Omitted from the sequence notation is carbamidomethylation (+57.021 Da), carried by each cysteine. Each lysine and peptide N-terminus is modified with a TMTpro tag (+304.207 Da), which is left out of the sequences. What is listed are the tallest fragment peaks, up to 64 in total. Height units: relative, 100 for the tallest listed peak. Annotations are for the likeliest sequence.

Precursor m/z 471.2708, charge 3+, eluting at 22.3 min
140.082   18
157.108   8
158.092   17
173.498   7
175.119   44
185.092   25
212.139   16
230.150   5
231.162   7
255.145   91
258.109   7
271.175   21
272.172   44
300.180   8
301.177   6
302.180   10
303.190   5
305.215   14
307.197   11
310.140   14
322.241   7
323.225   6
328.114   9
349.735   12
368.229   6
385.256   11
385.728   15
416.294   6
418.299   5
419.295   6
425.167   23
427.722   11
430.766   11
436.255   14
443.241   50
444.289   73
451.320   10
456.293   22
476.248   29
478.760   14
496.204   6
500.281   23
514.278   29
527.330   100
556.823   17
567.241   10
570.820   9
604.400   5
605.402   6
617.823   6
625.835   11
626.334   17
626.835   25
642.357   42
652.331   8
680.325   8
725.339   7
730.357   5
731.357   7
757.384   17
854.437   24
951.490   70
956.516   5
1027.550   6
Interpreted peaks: {"527.330": "y5", "255.145": "y2-NH3", "951.490": "y9", "443.241": "b5²⁺", "175.119": "y1", "272.172": "y2", "642.357": "y6", "476.248": "y9²⁺", "514.278": "b7²⁺", "854.437": "y8", "425.167": "int PPDD", "456.293": "y4", "271.175": "b2-NH3²⁺", "158.092": "y1-NH3", "757.384": "y7", "385.728": "b4²⁺", "310.140": "int PPD", "305.215": "whole tag", "478.760": "b6²⁺", "427.722": "y8²⁺", "385.256": "y3", "567.241": "int PPDDAA", "570.820": "b8²⁺", "328.114": "int PDD", "157.108": "y1-H2O", "258.109": "int DAA", "231.162": "b1²⁺", "496.204": "int PPDDA", "368.229": "y3-NH3", "1027.550": "b7", "956.516": "b6"}
First choice: RPPDDAALPR (0.99)
Modifications: only the fixed ones
Molecular formula: C55[13C]7H103N17[15N]2O18
Precursor error: +0.1 ppm
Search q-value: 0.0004

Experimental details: Derived from Rattus norvegicus. Experimental condition: material: whole brain. Digestion of the proteins employed trypsin. Instrument used: Orbitrap Fusion. Fragmentation used: HCD.